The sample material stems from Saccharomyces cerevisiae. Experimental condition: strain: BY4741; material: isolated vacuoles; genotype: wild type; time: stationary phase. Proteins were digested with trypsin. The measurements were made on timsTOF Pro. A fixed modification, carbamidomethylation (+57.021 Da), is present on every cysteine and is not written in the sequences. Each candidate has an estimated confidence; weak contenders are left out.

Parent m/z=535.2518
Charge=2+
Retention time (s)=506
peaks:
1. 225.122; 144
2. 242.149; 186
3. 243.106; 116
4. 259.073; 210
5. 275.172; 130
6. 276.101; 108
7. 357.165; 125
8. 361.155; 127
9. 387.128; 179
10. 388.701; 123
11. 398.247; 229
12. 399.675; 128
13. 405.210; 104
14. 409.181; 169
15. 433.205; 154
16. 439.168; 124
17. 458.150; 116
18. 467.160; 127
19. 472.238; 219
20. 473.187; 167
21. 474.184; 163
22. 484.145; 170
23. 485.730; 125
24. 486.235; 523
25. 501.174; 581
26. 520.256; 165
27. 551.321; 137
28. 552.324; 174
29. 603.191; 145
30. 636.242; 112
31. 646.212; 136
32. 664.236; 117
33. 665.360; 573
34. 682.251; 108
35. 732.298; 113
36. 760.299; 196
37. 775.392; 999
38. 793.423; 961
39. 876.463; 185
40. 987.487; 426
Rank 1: EM(ox)QNYLQK [99%]
Mods: oxidation on M2
Elemental formula: C45H72N12O16S
Precursor error: -1.8 ppm
Matched intensity: 34%
Cleavages seen: 5 of 7
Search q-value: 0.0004
Taxon: Saccharomyces cerevisiae
Peak assignments: b2-H2O (259.07), y2 (275.17), y6-NH3++ (388.70), b4-H2O (501.17), y4 (551.32), b5-H2O (664.24), y5 (665.36), b5 (682.25), y6 (793.42), y7-CH4SO (876.46)